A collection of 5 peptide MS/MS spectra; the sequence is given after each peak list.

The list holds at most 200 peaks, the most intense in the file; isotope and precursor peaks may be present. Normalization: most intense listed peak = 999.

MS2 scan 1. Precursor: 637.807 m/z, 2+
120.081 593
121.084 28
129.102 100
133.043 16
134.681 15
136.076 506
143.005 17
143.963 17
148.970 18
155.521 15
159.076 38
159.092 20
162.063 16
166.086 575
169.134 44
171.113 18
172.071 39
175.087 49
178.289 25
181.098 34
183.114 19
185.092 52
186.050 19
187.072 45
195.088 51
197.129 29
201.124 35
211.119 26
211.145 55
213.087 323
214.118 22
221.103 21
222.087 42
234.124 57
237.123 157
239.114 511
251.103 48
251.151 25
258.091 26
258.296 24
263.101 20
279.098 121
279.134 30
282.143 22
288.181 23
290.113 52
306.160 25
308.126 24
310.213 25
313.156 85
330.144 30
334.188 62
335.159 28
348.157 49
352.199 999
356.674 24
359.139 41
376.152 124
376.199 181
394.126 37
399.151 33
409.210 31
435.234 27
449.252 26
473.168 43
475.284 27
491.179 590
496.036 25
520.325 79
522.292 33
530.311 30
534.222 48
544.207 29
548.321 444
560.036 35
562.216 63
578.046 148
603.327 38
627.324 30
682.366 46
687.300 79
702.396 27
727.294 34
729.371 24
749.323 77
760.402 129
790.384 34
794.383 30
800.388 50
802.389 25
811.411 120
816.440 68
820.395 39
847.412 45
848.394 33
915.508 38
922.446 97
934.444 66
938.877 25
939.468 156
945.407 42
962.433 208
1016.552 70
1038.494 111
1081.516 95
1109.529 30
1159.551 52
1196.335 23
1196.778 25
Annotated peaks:
120.081: immonium F
121.084: immonium F isotope
136.076: immonium Y
159.076: internal-DA-28
166.086: y1
169.134: internal-PV-28
185.092: internal-PD-28
187.072: internal-DA
197.129: internal-PV
211.119: a2
211.145: internal-LP
213.087: internal-PD
221.103: b2-18
237.123: y2
239.114: b2
251.103: internal-DY-28
251.151: internal-HL
279.098: internal-DY
310.213: internal-LPV
334.188: b3-18
352.199: b3
376.152: internal-PDY
394.126: internal-DYD
409.210: internal-PVPD
449.252: b4
491.179: internal-PDYD
520.325: a5
530.311: b5-18
548.321: b5
562.216: internal-PDYDA
687.300: internal-PVPDYD
727.294: y6
760.402: b7
1038.494: b9
1109.529: b10
Possible sequences:
1) THLPVPDYDAF - near certain, 99%
From protein: Pre-mRNA-splicing factor SPF27 (bcas-2, Q22417)
Measured neutral mass: 1273.599 Da

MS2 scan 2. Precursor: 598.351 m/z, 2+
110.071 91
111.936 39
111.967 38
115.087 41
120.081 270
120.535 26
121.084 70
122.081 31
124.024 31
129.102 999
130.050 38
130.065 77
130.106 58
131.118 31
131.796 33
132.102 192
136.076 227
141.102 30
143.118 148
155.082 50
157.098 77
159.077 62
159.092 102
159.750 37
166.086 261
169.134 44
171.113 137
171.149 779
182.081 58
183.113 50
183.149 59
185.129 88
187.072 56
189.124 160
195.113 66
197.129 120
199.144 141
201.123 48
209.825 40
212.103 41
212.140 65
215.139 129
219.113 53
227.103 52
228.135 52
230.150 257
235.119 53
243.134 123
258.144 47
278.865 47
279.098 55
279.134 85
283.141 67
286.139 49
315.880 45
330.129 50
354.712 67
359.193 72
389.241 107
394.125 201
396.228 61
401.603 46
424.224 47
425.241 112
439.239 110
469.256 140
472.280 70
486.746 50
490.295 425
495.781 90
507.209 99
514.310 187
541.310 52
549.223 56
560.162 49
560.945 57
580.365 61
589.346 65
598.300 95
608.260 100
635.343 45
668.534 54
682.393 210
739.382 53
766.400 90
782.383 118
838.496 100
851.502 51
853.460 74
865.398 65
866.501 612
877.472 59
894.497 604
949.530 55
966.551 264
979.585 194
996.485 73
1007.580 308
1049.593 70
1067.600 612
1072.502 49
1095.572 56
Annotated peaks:
132.102: y1
159.092: immonium W
171.113: y2-18
189.124: y2
212.140: b2-18
230.150: b2
354.712: b6^2+
439.239: b7-17^2+
495.781: b8-17^2+
514.310: b4
589.346: precursor-18^2+
682.393: y6
838.496: y7
866.501: a7
877.472: b7-17
894.497: b7
949.530: y8-17
966.551: y8
979.585: a8
1007.580: b8
1049.593: y9-18
1067.600: y9
Possible sequences:
1) KTQRPPWIGL - near certain, 99%
From protein: Complex I-B14.7 (nduf-11, Q17512)
Measured neutral mass: 1194.687 Da

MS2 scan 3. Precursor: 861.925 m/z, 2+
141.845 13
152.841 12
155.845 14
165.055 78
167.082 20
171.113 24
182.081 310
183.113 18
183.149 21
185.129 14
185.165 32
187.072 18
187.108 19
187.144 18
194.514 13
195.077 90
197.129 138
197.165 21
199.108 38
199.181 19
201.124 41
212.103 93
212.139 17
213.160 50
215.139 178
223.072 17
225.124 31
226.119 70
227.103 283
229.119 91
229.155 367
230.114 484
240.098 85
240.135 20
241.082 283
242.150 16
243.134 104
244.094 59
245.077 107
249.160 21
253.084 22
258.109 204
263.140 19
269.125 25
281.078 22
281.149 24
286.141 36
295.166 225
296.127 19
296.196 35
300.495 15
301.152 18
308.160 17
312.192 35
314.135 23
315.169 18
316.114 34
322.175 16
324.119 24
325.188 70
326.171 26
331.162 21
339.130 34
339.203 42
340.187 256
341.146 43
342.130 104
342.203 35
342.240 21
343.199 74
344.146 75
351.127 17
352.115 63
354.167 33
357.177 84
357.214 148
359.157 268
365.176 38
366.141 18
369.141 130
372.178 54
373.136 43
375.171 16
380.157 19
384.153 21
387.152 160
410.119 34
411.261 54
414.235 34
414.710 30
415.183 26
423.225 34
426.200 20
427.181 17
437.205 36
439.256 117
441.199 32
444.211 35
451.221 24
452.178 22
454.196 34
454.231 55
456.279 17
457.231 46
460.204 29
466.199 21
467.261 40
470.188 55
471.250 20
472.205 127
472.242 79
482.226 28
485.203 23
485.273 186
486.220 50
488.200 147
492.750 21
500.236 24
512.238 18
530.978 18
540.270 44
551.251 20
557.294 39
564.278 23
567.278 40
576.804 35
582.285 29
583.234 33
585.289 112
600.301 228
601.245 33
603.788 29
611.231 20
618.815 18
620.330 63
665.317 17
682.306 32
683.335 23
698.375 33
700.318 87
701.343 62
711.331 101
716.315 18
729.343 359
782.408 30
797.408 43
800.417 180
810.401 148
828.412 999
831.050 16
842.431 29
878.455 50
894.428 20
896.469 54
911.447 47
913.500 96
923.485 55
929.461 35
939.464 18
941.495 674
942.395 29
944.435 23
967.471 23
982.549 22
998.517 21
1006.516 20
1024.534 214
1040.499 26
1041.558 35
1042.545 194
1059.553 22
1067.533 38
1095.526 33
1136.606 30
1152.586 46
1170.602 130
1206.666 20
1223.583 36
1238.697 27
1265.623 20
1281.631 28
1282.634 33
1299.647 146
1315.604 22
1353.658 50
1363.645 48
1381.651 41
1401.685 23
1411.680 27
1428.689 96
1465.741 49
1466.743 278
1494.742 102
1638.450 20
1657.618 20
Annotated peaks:
171.113: internal-LG
182.081: y1
185.165: internal-VI-28
187.072: internal-AD
187.144: internal-IT-28
197.129: internal-IT-18
201.124: internal-DL-28
212.103: internal-TQ-18
213.160: internal-VI
215.139: internal-IT
225.124: internal-EL-18
226.119: b2-18
227.103: b2-17
229.119: internal-DL
230.114: internal-TQ
240.098: internal-QE-18
242.150: internal-LGA
243.134: internal-EL
244.094: internal-GAD
245.077: internal-DE
258.109: internal-QE
286.141: internal-DLG
295.166: y2
316.114: internal-ADE
325.188: internal-ITQ-18
339.203: b3-18
340.187: b3-17
341.146: internal-TQE-18
342.203: internal-EVI
343.199: internal-ITQ
344.146: internal-DEV
354.167: internal-EEL-18
357.177: internal-DLGA
357.214: b3
359.157: internal-TQE
365.176: b7^2+
369.141: internal-QEE-18
372.178: internal-EEL
373.136: internal-GADE
387.152: internal-QEE
414.235: b4
414.710: b8^2+
415.183: internal-ADEV
457.231: internal-DEVI
467.261: b5-18
471.250: b9^2+
472.242: internal-ITQE
485.273: b5
488.200: internal-TQEE
500.236: internal-QEEL
576.804: b11-18^2+
582.285: b6-18
600.301: b6
701.343: a7
711.331: b7-18
729.343: b7
800.417: a8
810.401: b8-18
828.412: b8
913.500: a9
923.485: b9-18
941.495: b9
1024.534: b10-18
1042.545: b10
1152.586: b11-18
1170.602: b11
1281.631: b12-18
1282.634: b12-18 isotope
1299.647: b12
1428.689: b13
Possible sequences:
1) KDLGADEVITQEELY - near certain, 99%
From protein: Enoyl-[acyl-carrier-protein] reductase, mitochondrial (W09H1.5, O45903)
Measured neutral mass: 1721.835 Da

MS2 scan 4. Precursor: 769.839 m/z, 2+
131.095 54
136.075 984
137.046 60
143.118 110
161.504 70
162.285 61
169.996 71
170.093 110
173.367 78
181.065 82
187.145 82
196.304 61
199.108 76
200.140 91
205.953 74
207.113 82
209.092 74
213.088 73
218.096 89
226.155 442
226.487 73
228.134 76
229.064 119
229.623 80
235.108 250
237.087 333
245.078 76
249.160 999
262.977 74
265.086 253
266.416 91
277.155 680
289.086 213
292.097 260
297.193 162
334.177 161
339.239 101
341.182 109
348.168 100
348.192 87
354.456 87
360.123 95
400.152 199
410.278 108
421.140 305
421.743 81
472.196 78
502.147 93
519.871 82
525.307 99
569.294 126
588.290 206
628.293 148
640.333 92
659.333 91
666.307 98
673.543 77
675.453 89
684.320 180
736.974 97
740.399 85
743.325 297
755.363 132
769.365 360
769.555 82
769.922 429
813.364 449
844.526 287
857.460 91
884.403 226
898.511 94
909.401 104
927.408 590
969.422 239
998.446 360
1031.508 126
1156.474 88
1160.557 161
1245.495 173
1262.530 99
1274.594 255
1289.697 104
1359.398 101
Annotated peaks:
136.075: immonium Y
249.160: a2
265.086: y2
277.155: b2
297.193: internal-APK
339.239: internal-PKI
348.192: b3
410.278: internal-LAPK
569.294: internal-PKIDD
684.320: internal-PKIDDD
1031.508: b9
1160.557: b10
1245.495: y11-17
1262.530: y11
1274.594: b11
Possible sequences:
1) YLAPKIDDDENMD - very likely, 90%
From protein: Proliferating cell nuclear antigen (pcn-1, O02115)
Measured neutral mass: 1537.663 Da

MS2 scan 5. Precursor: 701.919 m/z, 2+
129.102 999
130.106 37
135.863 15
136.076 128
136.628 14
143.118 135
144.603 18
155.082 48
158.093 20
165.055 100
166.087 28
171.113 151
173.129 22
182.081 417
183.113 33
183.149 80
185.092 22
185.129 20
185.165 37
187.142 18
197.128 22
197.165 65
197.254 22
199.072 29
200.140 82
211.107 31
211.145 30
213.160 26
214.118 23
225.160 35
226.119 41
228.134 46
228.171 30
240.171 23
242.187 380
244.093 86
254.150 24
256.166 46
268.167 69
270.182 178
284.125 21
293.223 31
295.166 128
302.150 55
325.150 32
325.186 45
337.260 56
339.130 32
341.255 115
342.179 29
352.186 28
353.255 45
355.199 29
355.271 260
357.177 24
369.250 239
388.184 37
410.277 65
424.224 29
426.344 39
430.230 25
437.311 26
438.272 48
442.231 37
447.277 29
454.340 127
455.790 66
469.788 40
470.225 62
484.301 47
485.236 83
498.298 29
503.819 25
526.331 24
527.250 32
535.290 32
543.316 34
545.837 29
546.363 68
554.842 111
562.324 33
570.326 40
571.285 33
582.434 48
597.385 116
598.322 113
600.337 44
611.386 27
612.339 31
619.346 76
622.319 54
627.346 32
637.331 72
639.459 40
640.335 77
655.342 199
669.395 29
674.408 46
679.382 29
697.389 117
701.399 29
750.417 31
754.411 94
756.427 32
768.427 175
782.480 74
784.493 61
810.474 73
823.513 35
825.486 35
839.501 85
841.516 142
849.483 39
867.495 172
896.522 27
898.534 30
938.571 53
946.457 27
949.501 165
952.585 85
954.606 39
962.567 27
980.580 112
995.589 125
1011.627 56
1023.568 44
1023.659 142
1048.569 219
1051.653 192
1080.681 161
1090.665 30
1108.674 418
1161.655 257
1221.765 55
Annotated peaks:
136.076: immonium Y
182.081: y1
225.160: b2-17
242.187: b2
268.167: internal-GPI
295.166: y2
325.186: internal-GPIG
337.260: b3-18
341.255: internal-KIV
352.186: y3
355.271: b3
388.184: internal-KSDG
426.344: a4
430.230: internal-VKSD
437.311: b4-17
454.340: b4
469.788: b9^2+
526.331: b10^2+
545.837: b11-18^2+
554.842: b11^2+
562.324: y5
582.434: b5
611.386: b12^2+
619.346: y6
784.493: b7
823.513: b8-18
841.516: b8
938.571: b9
949.501: y9
1023.659: a10
1048.569: y10
1051.653: b10
1080.681: a11
1090.665: b11-18
1108.674: b11
1161.655: y11
1221.765: b12
Possible sequences:
1) IKIVKSDGPIGLY - near certain, 99%
Measured neutral mass: 1401.823 Da

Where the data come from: Source species: Caenorhabditis elegans. Proteins were proteolysed with chymotrypsin.